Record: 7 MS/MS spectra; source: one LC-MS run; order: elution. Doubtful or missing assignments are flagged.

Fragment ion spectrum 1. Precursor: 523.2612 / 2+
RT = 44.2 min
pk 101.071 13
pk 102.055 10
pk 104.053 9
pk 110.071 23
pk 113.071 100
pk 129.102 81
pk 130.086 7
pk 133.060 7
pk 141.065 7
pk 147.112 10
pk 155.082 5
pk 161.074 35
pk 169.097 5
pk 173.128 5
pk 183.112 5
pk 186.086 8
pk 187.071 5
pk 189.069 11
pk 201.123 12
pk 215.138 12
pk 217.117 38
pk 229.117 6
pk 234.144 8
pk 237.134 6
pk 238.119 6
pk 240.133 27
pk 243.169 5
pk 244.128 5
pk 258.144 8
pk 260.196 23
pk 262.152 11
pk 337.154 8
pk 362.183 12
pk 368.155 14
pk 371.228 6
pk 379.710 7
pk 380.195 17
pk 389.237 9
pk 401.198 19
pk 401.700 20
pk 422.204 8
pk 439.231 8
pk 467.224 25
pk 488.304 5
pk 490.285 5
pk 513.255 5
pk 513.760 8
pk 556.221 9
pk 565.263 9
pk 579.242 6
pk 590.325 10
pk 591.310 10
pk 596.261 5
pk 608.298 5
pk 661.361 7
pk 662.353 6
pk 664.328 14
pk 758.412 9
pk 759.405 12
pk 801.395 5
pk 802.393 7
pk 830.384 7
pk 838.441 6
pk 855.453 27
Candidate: ELHVEVCSK isolated at M+2
Assignment confidence: 0.85
Also possible: other, 0.15
From protein: Large ribosomal subunit protein bL31 (rpmE, A0ABX6JH68)
Fragment assignments:
102.055	a1
110.071	H immonium
129.102	y1-H2O
130.086	y1-NH3
147.112	y1
215.138	a2
217.117	y2-NH3
234.144	y2
240.133	b4²⁺
337.154	y3
362.183	b3-H2O
380.195	b3
401.198	y7²⁺
401.700	y7²⁺ 13C
513.255	precursor-H2O²⁺
513.760	precursor-H2O²⁺ 13C
565.263	y5
608.298	b5
664.328	y6
801.395	y7
802.393	y7 13C

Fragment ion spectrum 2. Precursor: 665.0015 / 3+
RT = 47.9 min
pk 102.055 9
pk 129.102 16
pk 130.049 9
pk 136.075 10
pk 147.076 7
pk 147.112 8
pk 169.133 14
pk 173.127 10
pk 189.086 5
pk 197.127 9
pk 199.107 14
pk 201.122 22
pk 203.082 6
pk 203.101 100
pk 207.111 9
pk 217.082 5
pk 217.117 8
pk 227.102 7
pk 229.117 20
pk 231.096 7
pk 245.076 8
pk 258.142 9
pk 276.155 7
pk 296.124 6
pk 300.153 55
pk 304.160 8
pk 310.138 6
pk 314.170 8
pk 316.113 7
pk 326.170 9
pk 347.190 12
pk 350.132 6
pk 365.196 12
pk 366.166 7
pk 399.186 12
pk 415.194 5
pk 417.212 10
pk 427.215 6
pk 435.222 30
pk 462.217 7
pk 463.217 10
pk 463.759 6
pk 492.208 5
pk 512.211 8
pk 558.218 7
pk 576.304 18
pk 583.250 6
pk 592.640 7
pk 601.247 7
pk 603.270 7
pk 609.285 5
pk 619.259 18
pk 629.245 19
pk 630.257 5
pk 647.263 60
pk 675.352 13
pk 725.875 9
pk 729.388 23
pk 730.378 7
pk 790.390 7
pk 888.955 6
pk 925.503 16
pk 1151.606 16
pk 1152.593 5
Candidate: ESPVETPTPEPVPAKEER isolated at M+1
Assignment confidence: 0.90
Chemical formula: C86H138N22O32
Calculated mass: 1990.9848 Da
From protein: Peptidase M56 domain-containing protein (GXM18_03890, A0ABX6J3Q2)
Fragment assignments:
102.055	a1
189.086	a2
217.082	b2
296.124	b3-H2O
304.160	y2
365.196	y6²⁺
415.194	y3-H2O
576.304	y10²⁺
592.640	y16³⁺
675.352	y12²⁺
725.875	y13²⁺
729.388	y6
790.390	y14²⁺
925.503	y8
1151.606	y10

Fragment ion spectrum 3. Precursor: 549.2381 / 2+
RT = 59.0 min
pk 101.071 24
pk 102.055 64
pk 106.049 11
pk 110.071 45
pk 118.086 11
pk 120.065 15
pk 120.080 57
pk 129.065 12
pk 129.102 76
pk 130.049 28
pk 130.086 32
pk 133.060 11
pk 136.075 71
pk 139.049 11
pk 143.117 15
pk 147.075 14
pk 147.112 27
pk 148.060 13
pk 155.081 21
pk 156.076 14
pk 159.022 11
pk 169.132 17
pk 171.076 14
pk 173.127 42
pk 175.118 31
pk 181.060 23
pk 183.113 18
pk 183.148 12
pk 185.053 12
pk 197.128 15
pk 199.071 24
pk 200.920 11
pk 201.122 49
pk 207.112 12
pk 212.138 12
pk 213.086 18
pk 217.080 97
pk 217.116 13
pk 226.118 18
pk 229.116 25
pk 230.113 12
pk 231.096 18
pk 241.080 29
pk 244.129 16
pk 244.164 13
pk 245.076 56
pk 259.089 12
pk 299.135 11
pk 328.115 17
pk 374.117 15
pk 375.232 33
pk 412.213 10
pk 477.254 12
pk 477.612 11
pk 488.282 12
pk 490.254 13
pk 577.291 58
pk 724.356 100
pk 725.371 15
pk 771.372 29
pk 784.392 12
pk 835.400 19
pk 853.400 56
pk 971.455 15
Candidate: DEEFSDSLR
Assignment confidence: 0.99
Chemical formula: C45H68N12O20
Calculated mass: 1096.4673 Da
Precursor mass error: -5.1 ppm
From protein: PTS transporter subunit EIIA (GXM18_13175, A0ABX6JC24)
Fragment assignments:
102.055	E immonium
120.080	F immonium
175.118	y1
217.080	a2
245.076	b2
374.117	b3
375.232	y3
490.254	y4
577.291	y5
724.356	y6
853.400	y7

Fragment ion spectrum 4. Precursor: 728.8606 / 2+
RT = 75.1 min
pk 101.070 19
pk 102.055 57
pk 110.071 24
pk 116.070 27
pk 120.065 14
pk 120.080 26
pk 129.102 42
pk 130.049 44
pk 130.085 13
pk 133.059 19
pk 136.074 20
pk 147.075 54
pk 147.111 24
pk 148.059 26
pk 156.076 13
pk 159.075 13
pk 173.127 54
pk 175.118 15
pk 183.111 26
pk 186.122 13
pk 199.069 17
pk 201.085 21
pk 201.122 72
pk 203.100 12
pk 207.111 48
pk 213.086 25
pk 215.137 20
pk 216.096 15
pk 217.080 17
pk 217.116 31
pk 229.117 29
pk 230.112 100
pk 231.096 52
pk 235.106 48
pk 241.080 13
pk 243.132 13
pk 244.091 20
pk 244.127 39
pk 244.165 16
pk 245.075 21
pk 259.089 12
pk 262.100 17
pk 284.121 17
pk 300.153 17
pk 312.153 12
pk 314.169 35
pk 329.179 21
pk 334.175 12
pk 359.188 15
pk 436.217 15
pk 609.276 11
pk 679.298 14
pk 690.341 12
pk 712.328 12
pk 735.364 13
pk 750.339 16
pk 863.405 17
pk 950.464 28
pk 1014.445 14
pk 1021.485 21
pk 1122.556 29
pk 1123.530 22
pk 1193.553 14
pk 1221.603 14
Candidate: SFVTASLANEMASK isolated at M+1
Assignment confidence: 0.99
Chemical formula: C62H102N16O22S
Calculated mass: 1454.7075 Da
From protein: Iron-sulfur cluster carrier protein (GXM18_23015, A0ABX6JD58)
Fragment assignments:
102.055	E immonium
120.080	F immonium
129.102	y1-H2O
130.085	y1-NH3
147.111	y1
207.111	a2
217.116	y2-NH3
235.106	b2
334.175	b3
359.188	int VTAS
436.217	y4
679.298	y6
750.339	y7
863.405	y8
950.464	y9
1021.485	y10
1122.556	y11
1221.603	y12

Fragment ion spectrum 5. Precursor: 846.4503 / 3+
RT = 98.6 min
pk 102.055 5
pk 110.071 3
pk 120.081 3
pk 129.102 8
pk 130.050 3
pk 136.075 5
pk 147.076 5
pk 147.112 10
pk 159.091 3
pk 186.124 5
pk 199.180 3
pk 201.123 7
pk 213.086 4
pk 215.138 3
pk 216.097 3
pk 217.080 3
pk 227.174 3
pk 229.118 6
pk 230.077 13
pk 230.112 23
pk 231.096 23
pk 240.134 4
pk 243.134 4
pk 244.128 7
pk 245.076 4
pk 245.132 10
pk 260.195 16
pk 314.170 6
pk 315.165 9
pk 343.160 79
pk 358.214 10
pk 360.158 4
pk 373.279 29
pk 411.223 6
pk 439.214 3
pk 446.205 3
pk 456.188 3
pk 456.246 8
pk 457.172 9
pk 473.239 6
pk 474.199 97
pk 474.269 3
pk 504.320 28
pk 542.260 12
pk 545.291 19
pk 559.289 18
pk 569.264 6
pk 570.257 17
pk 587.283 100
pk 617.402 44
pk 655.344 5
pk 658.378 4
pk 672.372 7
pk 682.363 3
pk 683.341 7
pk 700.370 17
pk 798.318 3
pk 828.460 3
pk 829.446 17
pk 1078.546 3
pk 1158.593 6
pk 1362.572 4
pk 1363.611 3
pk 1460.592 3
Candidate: EKPGVYSFGLVTVGENTVIPSDVK isolated at M+2
Assignment confidence: 0.60
Also possible: other, 0.40
Fragment assignments:
102.055	a1
120.081	F immonium
129.102	y1-H2O
136.075	Y immonium
147.112	y1
240.134	b2-H2O
545.291	y5
658.378	y6
1078.546	b10
1158.593	y11

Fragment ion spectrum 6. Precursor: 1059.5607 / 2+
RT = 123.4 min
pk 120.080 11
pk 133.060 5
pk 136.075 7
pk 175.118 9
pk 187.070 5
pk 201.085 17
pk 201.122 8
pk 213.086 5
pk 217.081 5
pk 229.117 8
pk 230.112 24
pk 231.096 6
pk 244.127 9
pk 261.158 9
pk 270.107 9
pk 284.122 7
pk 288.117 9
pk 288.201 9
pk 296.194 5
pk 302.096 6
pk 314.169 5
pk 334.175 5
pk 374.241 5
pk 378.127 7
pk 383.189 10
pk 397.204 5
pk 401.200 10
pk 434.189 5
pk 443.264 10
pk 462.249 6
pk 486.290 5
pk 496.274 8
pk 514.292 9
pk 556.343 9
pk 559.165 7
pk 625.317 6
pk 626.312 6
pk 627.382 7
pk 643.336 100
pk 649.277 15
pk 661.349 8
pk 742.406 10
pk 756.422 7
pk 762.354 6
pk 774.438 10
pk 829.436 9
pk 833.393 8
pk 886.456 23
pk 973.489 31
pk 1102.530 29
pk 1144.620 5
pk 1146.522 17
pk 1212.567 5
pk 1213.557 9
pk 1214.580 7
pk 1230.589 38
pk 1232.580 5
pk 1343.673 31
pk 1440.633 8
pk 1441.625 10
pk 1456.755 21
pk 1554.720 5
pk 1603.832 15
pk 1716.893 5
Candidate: AESILFLLQESGSVPEELR isolated at M+1
Assignment confidence: 0.99
Chemical formula: C94H153N23O32
Calculated mass: 2116.1052 Da
From protein: Rpn family recombination-promoting nuclease/putative transposase (GXM18_25855, A0ABX6JEG8)
Fragment assignments:
120.080	F immonium
175.118	y1
201.085	b2
201.122	int SI
217.081	int ES
244.127	int GSV
261.158	int LF
270.107	b3-H2O
288.117	b3
288.201	y2
374.241	int ILF
383.189	b4-H2O
401.200	b4
496.274	b5-H2O
626.312	y5-NH3
643.336	y5
661.349	b6
742.406	y6
756.422	b7-H2O
774.438	b7
829.436	y7
886.456	y8
973.489	y9
1102.530	y10
1144.620	b10
1212.567	y11-H2O
1213.557	y11-NH3
1230.589	y11
1343.673	y12
1456.755	y13
1603.832	y14
1716.893	y15

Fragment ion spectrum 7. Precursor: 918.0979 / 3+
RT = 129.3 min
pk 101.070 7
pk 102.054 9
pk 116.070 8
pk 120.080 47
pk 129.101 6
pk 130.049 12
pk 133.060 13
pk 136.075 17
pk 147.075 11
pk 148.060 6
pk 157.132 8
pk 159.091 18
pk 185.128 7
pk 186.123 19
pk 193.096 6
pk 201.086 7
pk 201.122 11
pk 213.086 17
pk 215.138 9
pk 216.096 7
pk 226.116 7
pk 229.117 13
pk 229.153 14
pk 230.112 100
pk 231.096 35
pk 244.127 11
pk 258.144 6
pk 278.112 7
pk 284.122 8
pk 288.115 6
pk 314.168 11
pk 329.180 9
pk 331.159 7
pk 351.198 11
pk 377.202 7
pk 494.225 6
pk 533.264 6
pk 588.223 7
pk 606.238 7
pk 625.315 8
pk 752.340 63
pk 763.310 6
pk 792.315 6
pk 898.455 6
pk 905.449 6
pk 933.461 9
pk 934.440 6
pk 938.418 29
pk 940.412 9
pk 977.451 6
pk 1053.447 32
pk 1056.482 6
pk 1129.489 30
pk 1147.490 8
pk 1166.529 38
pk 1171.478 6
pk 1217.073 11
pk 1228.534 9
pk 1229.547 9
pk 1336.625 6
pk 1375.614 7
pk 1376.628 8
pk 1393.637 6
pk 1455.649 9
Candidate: LAEAGYTQVYDFGGIIDWPYDTEK isolated at M+1
Assignment confidence: 0.90
Chemical formula: C128H179N27O41
Calculated mass: 2750.2752 Da
From protein: Rhodanese-like domain-containing protein (GXM18_09720, A0ABX6JAD7)
Fragment assignments:
101.070	Q immonium
102.054	E immonium
120.080	F immonium
129.101	y1-H2O
136.075	Y immonium
157.132	a2
159.091	W immonium
185.128	b2
258.144	y2-H2O
314.168	b3
329.180	int TQV
377.202	y3
606.238	int PYDTE
752.340	y6
933.461	b9
938.418	y7
1053.447	y8
1166.529	y9
1336.625	y11
1376.628	y12-NH3

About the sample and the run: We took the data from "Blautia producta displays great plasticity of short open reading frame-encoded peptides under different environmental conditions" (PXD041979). Sample source (organism): Blautia producta ATCC 27340 = DSM 2950. Sample conditions: strain: DSM 2950; genome: CP039126; material: cells; time: exponential phase; medium: YCFA; extract: low-molecular-weight fraction, basic depletion (ACN/TEAB). Enzyme used for proteolysis: trypsin. Peptides were fragmented with HCD.